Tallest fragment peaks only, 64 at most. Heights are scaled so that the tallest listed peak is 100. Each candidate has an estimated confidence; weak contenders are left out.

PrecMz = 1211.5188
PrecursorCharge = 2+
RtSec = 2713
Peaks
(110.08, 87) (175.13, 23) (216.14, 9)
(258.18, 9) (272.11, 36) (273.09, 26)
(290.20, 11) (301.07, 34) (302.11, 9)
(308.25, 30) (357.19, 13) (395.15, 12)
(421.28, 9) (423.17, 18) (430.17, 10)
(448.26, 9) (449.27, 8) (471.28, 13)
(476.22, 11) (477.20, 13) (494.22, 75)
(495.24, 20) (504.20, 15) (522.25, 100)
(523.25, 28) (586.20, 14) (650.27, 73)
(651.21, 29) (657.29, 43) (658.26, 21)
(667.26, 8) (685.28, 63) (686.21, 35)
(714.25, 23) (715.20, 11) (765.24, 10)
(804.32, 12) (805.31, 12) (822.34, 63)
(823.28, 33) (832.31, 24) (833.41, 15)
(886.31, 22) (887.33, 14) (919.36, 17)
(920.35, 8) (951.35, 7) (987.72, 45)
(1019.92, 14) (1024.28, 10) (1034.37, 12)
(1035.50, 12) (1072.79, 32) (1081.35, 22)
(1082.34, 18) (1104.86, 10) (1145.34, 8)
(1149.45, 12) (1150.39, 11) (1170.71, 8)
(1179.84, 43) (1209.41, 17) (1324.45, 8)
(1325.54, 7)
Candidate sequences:
1. VDGLHYFSDDKGSDGDQTYM[Oxidation]R, probability 0.99
Molecular formula: C102H148N28O39S
Theoretical neutral mass: 2421.0179 Da
Precursor error: +2.1 ppm
Matched intensity: 50%
Bond coverage: 12 of 20
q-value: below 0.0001
Residues the ladder does not order: V1-G3, L4-H5, G12-D14, G15-D16, T18-M20
Labelled peaks:
110.08 imm(H)
175.13 y1
272.11 b3
357.19 a4
494.22 a5
504.20 b5-H2O
522.25 b5
523.25 b5 isotope
586.20 y4
657.29 a6
667.26 b6-H2O
685.28 b6
686.21 b6 isotope
714.25 y5
715.20 y5 isotope
804.32 a7
832.31 b7
833.41 b7 isotope
886.31 y7
887.33 y7 isotope
919.36 b8
920.35 b8 isotope
951.35 y16++
1034.37 b9
1145.34 y10
1149.45 b10
1150.39 b10 isotope

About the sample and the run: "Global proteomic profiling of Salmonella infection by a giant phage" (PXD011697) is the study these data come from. The biological source of the sample is Salmonella phage SPN3US. Enzyme used for proteolysis: trypsin. Acquired on Orbitrap Fusion Lumos. MS2 resolution: low (0.5 m/z tolerance).